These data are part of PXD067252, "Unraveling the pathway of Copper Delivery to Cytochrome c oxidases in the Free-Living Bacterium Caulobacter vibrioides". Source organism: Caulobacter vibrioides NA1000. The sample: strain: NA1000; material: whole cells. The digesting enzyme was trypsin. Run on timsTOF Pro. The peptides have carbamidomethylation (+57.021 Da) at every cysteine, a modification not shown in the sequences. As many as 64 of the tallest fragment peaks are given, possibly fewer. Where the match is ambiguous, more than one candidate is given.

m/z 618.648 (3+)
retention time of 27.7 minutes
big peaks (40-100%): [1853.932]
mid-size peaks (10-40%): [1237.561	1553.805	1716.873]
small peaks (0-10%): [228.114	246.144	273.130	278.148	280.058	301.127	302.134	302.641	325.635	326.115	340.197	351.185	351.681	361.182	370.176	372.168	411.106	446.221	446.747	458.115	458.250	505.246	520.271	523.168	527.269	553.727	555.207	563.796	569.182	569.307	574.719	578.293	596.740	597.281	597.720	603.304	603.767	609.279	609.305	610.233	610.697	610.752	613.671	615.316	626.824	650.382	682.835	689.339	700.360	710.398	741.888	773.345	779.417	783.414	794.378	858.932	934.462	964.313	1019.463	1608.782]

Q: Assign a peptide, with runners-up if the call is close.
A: HYAPRPPTAYPLEDAR
How sure: 99%

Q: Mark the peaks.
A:
273.13	a2
301.13	b2
361.18	y3
372.17	b3
603.30	y5
615.32	y11^2+
700.36	y6
741.89	y13^2+
858.93	y15^2+
934.46	y8
1553.81	y14
1608.78	b14
1716.87	y15
1853.93	precursor

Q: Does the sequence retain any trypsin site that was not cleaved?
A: No.

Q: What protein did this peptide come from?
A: Segregation and condensation protein A (scpA, A0A0H3C8X5), residues 181 to 196.

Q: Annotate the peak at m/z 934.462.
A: The identity of the m/z 934.462 peak is y8: the last 8 residues (AYPLEDAR), charge 1+.